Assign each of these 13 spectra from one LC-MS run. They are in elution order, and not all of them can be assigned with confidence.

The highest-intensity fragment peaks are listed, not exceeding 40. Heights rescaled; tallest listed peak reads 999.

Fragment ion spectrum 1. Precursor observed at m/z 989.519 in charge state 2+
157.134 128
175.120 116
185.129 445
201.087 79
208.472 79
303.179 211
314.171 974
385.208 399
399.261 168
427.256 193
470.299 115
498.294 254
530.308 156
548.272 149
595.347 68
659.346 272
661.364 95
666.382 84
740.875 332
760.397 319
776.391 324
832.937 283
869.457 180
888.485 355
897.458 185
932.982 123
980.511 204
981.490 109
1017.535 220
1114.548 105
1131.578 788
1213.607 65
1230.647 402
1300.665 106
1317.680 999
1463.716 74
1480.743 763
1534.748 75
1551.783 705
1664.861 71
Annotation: 175.12 = y1, 303.18 = y3, 530.31 = y5, 659.35 = y6, 760.40 = y7, 888.49 = y8, 1017.54 = y9, 1131.58 = y10, 1230.65 = y11, 1317.68 = y12, 1480.74 = y13, 740.88 = y13^2+, 1551.78 = y14, 776.39 = y14^2+, 1664.86 = y15, 832.94 = y15^2+, 897.46 = y16^2+, 932.98 = y17^2+, 185.13 = b2, 314.17 = b3, 427.26 = b4, 498.29 = b5, 661.36 = b6, 1114.55 = y10-NH3, 1463.72 = y13-NH3, 1534.75 = y14-NH3, 157.13 = a2, 399.26 = a4, 470.30 = a5, 980.51 = prec-H2O^2+, 201.09 = int. AE, 385.21 = int. AEIA
Interpretation: LAEIAYSVNEKTENIGAR (prob. 99%)
Modified residues: none; Backbone bonds with an ion: 15 of 17

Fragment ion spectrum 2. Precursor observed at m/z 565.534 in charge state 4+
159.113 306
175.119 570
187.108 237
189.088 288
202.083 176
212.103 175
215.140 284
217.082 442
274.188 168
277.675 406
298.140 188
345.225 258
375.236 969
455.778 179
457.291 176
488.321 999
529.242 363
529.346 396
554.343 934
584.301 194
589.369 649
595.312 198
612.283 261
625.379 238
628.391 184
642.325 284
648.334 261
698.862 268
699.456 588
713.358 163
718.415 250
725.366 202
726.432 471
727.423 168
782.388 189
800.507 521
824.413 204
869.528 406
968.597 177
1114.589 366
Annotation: none
Interpretation: no confident match

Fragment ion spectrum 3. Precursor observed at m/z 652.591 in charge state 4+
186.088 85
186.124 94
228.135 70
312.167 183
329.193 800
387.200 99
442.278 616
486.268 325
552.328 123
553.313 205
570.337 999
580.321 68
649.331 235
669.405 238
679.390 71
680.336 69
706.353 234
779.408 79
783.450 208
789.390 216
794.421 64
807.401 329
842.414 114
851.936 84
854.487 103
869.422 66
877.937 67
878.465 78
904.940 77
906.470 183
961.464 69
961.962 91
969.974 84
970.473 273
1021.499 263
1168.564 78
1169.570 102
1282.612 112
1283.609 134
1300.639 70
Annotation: 329.19 = y3, 442.28 = y4, 570.34 = y5, 669.41 = y6, 783.45 = y7, 854.49 = y8, 387.20 = b3, 486.27 = b4, 649.33 = b5, 706.35 = b6, 807.40 = b7, 906.47 = b8, 1021.50 = b9, 1168.56 = b10, 1282.61 = b11, 969.97 = b18^2+, 312.17 = y3-NH3, 553.31 = y5-NH3, 789.39 = b7-H2O, 961.46 = b18-NH3^2+, 779.41 = a7, 186.09 = int. AN, 228.14 = int. VQ, 961.96 = b18-NH3^2+ M+1, 1169.57 = b10 M+1, 1283.61 = b11 M+1
Interpretation: RTEVYGTVDFNKTNGAANVQLPGR (prob. 99%)
Modified residues: none; Backbone bonds with an ion: 15 of 23

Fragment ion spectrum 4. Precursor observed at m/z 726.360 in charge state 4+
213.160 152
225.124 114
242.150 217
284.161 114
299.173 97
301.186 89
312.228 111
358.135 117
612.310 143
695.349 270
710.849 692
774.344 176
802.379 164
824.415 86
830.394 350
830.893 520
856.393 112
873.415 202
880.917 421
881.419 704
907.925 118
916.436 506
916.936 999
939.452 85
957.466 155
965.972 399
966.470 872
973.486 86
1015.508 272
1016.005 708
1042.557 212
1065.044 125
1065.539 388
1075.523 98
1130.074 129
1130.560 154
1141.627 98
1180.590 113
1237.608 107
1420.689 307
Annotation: 695.35 = y5, 612.31 = y10^2+, 830.39 = y14^2+, 880.92 = y15^2+, 916.44 = y16^2+, 965.97 = y17^2+, 1015.51 = y18^2+, 1065.04 = y19^2+, 242.15 = b2, 299.17 = b3, 774.34 = b7, 873.42 = b8, 907.93 = y16-NH3^2+, 957.47 = y17-NH3^2+, 225.12 = b2-NH3, 856.39 = b8-NH3, 966.47 = b18-NH3^2+, 830.89 = y14^2+ M+1, 881.42 = y15^2+ M+1, 916.94 = y16^2+ M+1
Interpretation: IQGMNTEVVVATGYTDRIGSDKYNDR (prob. 90%)
Modified residues: none; Backbone bonds with an ion: 10 of 25

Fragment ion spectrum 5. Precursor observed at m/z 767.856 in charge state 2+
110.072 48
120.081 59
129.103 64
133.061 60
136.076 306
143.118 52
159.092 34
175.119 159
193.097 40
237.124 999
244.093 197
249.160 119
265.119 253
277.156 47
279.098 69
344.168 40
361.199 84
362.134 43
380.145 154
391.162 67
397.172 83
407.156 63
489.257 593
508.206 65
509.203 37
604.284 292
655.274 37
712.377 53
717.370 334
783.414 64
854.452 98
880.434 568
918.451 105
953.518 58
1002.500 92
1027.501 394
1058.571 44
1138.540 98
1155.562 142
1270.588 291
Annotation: 175.12 = y1, 361.20 = y2, 489.26 = y4, 604.28 = y5, 717.37 = y6, 880.43 = y7, 1027.50 = y8, 1155.56 = y9, 1270.59 = y10, 265.12 = b2, 380.15 = b3, 508.21 = b4, 655.27 = b5, 1138.54 = y9-NH3, 362.13 = b3-H2O, 237.12 = a2, 244.09 = int. DQ, 249.16 = int. YI-CO, 277.16 = int. YI, 279.10 = int. YD, 391.16 = int. DQF, 407.16 = int. YDQ, 120.08 = imm. F, 136.08 = imm. Y, 159.09 = imm. W
Interpretation: TYDQFYIDGAWR (prob. 99%)
Modified residues: none; Backbone bonds with an ion: 9 of 11

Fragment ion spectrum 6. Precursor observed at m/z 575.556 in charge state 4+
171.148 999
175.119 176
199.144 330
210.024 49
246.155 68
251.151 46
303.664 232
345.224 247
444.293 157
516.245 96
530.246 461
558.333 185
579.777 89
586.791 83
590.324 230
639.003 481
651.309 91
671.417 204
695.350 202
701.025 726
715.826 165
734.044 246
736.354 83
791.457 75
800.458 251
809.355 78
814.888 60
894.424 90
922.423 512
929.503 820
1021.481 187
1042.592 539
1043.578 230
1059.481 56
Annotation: 175.12 = y1, 246.16 = y2, 345.22 = y3, 444.29 = y4, 558.33 = y5, 671.42 = y6, 800.46 = y7, 929.50 = y8, 1042.59 = y9, 590.32 = y10^2+, 639.00 = y16^3+, 701.03 = y18^3+, 734.04 = y19^3+, 199.14 = b2, 814.89 = b14^2+, 171.15 = a2, 251.15 = int. IH
Interpretation: VVADDRYTSIHIEELNVVAR (prob. 99%)
Modified residues: none; Backbone bonds with an ion: 13 of 19

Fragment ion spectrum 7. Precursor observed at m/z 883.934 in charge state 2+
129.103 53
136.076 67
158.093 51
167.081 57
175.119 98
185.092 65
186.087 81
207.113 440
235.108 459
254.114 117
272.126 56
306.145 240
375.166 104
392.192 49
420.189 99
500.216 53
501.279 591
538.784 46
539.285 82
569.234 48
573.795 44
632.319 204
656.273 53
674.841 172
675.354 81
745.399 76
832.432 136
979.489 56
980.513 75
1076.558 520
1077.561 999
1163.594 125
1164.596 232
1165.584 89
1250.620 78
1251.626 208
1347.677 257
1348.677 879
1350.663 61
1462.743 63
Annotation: 175.12 = y1, 501.28 = y5, 632.32 = y6, 745.40 = y7, 832.43 = y8, 1076.56 = y10, 538.78 = y10^2+, 1163.59 = y11, 1250.62 = y12, 1347.68 = y13, 235.11 = b2, 306.15 = b3, 420.19 = b4, 158.09 = y1-NH3, 500.22 = b5-NH3, 207.11 = a2, 392.19 = a4, 167.08 = int. PS-H2O, 185.09 = int. PS, 186.09 = int. AN, 254.11 = int. PSS-H2O, 272.13 = int. PSS
Interpretation: SFANPSSPFSLMPGATR (prob. 99%)
Modified residues: none; Backbone bonds with an ion: 11 of 16

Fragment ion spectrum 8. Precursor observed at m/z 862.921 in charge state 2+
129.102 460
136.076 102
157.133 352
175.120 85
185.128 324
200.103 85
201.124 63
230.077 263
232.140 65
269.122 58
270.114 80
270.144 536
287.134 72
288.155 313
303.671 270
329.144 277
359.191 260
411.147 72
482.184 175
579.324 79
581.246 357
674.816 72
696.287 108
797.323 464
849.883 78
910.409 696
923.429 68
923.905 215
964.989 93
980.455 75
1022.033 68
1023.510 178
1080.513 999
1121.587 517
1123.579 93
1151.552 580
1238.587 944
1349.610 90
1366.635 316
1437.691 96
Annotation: 175.12 = y1, 910.41 = b10
Interpretation: TGRGAGHDGTPGSGAAGAAR selected as M+1 (prob. 25%)

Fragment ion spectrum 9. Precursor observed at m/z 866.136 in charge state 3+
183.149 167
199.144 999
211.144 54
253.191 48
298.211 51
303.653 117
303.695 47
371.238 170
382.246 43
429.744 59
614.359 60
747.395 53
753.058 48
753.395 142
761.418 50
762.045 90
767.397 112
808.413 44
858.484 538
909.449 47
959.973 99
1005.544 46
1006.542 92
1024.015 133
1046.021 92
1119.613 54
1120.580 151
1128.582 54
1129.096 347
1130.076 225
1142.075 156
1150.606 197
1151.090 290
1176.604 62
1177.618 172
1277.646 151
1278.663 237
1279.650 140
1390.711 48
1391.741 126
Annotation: none
Interpretation: unidentified

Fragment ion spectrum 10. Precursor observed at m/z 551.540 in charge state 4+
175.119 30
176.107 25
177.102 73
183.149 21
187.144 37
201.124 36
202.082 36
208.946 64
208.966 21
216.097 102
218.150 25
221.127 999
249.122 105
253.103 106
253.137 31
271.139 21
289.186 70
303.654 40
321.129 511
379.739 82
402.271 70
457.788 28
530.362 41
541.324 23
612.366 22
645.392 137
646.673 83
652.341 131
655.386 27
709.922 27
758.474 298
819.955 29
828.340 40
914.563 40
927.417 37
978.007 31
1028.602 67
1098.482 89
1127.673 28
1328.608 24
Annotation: 218.15 = y2, 289.19 = y3, 402.27 = y4, 530.36 = y5, 645.39 = y6, 758.47 = y7, 379.74 = y7^2+, 914.56 = y9, 457.79 = y9^2+, 1028.60 = y10, 1127.67 = y11, 709.92 = y13^2+, 819.96 = y15^2+, 978.01 = y19^2+, 652.34 = y19^3+, 249.12 = b2, 201.12 = y2-NH3, 1328.61 = b13-H2O, 221.13 = a2, 202.08 = int. GGS, 271.14 = int. VNG
Interpretation: TFGGSDGYKYVNGVLDKLAAK (prob. 99%)
Modified residues: none; Backbone bonds with an ion: 12 of 20

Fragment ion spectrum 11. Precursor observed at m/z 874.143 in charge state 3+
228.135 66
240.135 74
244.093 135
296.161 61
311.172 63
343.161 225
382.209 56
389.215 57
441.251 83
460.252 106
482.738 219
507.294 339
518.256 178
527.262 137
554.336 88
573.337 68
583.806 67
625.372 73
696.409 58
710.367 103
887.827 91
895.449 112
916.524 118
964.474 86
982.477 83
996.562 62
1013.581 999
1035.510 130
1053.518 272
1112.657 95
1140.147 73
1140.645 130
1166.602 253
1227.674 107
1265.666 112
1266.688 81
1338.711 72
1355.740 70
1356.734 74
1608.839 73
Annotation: 389.22 = y4, 460.25 = y5, 573.34 = y6, 916.52 = y9, 1013.58 = y10, 507.29 = y10^2+, 1112.66 = y11, 1227.67 = y12, 1355.74 = y13, 710.37 = b7, 895.45 = b10, 982.48 = b11, 1053.52 = b12, 527.26 = b12^2+, 1166.60 = b13, 583.81 = b13^2+, 1265.67 = b14, 996.56 = y10-NH3, 1338.71 = y13-NH3, 964.47 = b11-H2O, 482.74 = b11-H2O^2+, 1035.51 = b12-H2O, 518.26 = b12-H2O^2+, 228.14 = int. VQ, 244.09 = int. QD, 343.16 = int. VQD, 441.25 = int. VPPF, 554.34 = int. PPFVI, 625.37 = int. PPFVIA, 1356.73 = y13 M+1
Interpretation: IGAHAM(+15.99)LGGASALVQDVPPFVIAAGNK (prob. 99%)
Modified residues: oxidation on M6; Backbone bonds with an ion: 13 of 26

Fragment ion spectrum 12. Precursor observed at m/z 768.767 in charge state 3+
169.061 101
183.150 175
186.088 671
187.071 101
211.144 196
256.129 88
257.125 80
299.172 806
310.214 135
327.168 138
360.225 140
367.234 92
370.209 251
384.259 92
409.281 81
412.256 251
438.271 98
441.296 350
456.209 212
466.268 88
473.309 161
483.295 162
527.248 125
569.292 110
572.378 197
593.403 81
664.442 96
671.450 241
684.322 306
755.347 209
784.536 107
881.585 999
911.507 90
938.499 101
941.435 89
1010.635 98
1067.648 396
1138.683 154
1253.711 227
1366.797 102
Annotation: 360.23 = y4, 473.31 = y5, 572.38 = y6, 671.45 = y7, 784.54 = y8, 881.59 = y9, 441.30 = y9^2+, 1010.64 = y10, 1067.65 = y11, 1138.68 = y12, 1253.71 = y13, 1366.80 = y14, 911.51 = y19^2+, 186.09 = b2, 299.17 = b3, 412.26 = b4, 483.30 = b5, 938.50 = b10, 384.26 = y8-NH3^2+, 169.06 = b2-NH3, 466.27 = b5-NH3, 183.15 = int. PL-CO, 187.07 = int. DA, 211.14 = int. PL, 256.13 = int. APS, 310.21 = int. PLV, 327.17 = int. APSA, 409.28 = int. PLVV, 456.21 = int. PSAAE, 569.29 = int. PSAAEL, 593.40 = int. PLVVLA
Interpretation: ANLIAPSAAELDAGEPLVVLAAAK (prob. 99%)
Modified residues: none; Backbone bonds with an ion: 15 of 23

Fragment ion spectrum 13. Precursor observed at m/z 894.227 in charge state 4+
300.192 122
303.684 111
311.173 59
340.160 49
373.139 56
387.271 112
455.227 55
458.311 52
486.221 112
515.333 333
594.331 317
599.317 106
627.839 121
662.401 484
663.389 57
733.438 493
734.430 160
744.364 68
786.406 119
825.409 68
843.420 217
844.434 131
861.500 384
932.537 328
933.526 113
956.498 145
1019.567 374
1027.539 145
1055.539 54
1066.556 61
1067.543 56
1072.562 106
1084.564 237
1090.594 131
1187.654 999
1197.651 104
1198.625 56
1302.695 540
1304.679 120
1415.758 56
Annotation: none
Interpretation: no reliable match

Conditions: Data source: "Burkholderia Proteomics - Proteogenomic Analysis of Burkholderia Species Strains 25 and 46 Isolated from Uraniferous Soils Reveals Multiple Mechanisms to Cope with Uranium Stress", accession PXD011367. In terms of species, the sample is from Burkholderia sp. H5.7(2011). Sample details: strain: SRS-46; genome: SAMN08567954; material: cells; treatment: untreated (no uranium); dose: 0 µM uranium; time: 1 day; medium: 4 M medium with 0.04% yeast extract. Enzyme used for proteolysis: trypsin. Acquisition was done on Q Exactive.